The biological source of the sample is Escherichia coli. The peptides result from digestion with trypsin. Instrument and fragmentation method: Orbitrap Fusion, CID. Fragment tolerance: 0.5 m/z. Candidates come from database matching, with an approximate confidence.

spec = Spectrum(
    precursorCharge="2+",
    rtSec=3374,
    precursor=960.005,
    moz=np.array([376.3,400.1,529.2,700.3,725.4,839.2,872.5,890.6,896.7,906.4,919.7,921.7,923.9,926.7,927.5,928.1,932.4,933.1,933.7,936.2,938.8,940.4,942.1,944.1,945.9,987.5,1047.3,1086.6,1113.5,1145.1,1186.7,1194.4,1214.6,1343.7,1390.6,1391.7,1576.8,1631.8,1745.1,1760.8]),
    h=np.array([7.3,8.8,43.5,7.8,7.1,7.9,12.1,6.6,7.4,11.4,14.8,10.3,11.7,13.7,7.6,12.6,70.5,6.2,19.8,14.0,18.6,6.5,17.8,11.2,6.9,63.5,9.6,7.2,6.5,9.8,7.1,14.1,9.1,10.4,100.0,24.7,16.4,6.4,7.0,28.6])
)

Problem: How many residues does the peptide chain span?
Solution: The peptide has 14 residues.

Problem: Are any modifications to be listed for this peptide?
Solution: Yes, namely a TMT 6/10/11-plex tag on the N-terminus and carbamidomethylation on C11.

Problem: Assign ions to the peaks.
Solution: 932.4 is y7, 1047.3 is y8 +D, 1194.4 is y9 +F, 1390.6 is y11 +PV, 1576.8 is y13 +GE, 400.1 is b2 +(+229.16)-LG, 529.2 is b3 +E, 725.4 is b5 +PV, 872.5 is b6 +F, 987.5 is b7 +D, 1086.6 is b8 +V, 1214.6 is b9 +Q, 1343.7 is b10 +E, 1631.8 is b12 +C(+57.02)Q, 1186.7 is a9, 1391.7 is y11 isotope

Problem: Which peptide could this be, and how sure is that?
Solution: (+229.16)-LGEPVFDVQEC(+57.02)QIR (high, 99%)

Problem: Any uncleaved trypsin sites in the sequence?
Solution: There are none.